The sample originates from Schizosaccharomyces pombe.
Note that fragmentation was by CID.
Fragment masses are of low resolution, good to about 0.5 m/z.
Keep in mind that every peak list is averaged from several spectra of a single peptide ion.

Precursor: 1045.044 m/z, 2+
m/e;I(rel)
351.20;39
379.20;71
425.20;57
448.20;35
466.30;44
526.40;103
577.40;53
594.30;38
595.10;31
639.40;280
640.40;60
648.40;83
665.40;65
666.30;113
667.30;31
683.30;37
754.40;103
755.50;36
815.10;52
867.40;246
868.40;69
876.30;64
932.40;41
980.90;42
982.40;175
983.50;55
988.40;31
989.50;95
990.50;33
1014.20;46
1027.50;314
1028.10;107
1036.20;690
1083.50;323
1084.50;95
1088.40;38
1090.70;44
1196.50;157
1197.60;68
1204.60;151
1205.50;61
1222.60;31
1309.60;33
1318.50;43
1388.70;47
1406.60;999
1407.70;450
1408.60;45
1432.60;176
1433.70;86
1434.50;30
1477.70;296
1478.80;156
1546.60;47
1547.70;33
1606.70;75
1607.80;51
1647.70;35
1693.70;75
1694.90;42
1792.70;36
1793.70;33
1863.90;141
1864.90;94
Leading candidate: QPGLSEAPLLTDLDLTYSR
Confidence in the match: 0.99
Formula: C92H149N23O32 | Bonds covered: 15 of 18 | Source protein: Glucose-6-phosphate 1-dehydrogenase (zwf1, O00091) | Protein positions: 388-406 | Species: Schizosaccharomyces pombe | Order taken from the database: G3-L4, Y17-R19
Fragment ions: y3 at 425.20, y4 at 526.40, y5 at 639.40, y6 at 754.40, y7 at 867.40, y8 at 982.40, y9 at 1083.50, y10 at 1196.50, y11 at 1309.60, y12 at 1406.60, y13 at 1477.70, y14 at 1606.70, y15 at 1693.70, y17 at 1863.90, y17(2+) at 932.40, y18(2+) at 980.90, b7 at 683.30, b12 at 1222.60, y12-H2O at 1388.70, b4-NH3 at 379.20, b5-NH3 at 466.30, b6-H2O at 594.30, b7-H2O at 665.40, b7-NH3 at 666.30, b9-NH3 at 876.30, b10-H2O at 988.40, b10-NH3 at 989.50, b11-NH3 at 1090.70, b12-H2O at 1204.60, b13-NH3 at 1318.50, b14-H2O at 1432.60, b15-NH3 at 1546.60, b16-NH3 at 1647.70, parent-H2O(2+) at 1036.20, y5 13C at 640.40, b7-NH3 13C at 667.30, y6 13C at 755.50, y7 13C at 868.40, y8 13C at 983.50, b10-NH3 13C at 990.50, y9 13C at 1084.50, y10 13C at 1197.60, y12 13C at 1407.70, y13 13C at 1478.80, b15-NH3 13C at 1547.70, y14 13C at 1607.80, y17 13C at 1864.90